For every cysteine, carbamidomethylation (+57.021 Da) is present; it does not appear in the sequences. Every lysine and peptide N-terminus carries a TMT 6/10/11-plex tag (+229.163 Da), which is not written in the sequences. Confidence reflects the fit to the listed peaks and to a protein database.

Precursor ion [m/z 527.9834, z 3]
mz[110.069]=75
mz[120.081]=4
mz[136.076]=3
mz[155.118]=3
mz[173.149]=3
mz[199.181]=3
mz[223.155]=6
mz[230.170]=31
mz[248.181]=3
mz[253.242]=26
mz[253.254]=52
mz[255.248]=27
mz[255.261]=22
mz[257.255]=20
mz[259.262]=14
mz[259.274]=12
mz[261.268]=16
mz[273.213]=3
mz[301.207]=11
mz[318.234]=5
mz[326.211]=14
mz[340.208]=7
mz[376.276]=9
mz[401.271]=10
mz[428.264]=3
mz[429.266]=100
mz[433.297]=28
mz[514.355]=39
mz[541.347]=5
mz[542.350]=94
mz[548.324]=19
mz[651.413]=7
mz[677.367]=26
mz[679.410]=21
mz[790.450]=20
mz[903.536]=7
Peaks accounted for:
ion	m/z
Imm-H	110.069
whole tag	230.170
a1+	273.213
b1+	301.207
b4++	340.208
y1+	376.276
a2+	401.271
b2+	429.266
y2+	433.297
a3+	514.355
b3+	542.350
y3+	548.324
a4+	651.413
y4+	677.367
b4+	679.410
y5+	790.450
y6+	903.536
Top candidate: AQIHILEDGK, 99%
PTMs: only the fixed ones
Theoretical neutral mass: 1580.9292 Da
Precursor mass error: -0.5 ppm
Backbone bonds with an ion: 9 of 9
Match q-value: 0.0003
Protein: DNA ligase (MGAL_10B047375, A0A8B6E1H1)
Location: 718-727
Protein's organism: Mytilus galloprovincialis
Measured neutral mass: 1580.928 Da

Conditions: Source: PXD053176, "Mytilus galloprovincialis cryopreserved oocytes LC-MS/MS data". Sample: Mytilus galloprovincialis. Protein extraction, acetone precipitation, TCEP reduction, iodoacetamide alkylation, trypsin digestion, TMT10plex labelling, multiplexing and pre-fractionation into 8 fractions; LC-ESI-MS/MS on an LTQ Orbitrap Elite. Experimental condition: material: oocytes; multiplexed conditions: seawater control, DMSO 1.5 M, ethylene glycol 1.5 M, each cryoprotectant with flash freezing or monitored slow freezing; fraction: 4. Digestion was done with trypsin. Instrument for these spectra: LTQ Orbitrap Elite.